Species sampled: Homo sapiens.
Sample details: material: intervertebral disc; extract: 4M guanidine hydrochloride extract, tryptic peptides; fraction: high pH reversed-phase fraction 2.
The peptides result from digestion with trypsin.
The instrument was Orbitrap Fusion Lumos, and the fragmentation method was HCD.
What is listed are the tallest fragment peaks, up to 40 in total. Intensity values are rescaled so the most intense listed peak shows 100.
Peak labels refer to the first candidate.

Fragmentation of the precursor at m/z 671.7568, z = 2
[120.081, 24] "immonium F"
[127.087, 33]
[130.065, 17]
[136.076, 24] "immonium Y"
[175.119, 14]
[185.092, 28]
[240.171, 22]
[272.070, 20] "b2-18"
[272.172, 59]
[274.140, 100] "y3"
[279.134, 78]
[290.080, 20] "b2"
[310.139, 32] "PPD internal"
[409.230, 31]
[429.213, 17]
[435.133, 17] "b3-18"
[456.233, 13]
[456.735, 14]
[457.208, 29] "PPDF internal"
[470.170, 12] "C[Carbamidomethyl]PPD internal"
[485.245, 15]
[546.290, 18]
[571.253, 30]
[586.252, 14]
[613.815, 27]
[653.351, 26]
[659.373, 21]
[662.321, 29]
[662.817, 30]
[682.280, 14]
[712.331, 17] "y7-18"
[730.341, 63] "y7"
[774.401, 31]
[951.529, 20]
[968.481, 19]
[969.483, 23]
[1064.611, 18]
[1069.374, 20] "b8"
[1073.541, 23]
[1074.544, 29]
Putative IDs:
#1 EC[Carbamidomethyl]YC[Carbamidomethyl]PPDFPSA 0.70
Measured neutral mass: 1341.499 Da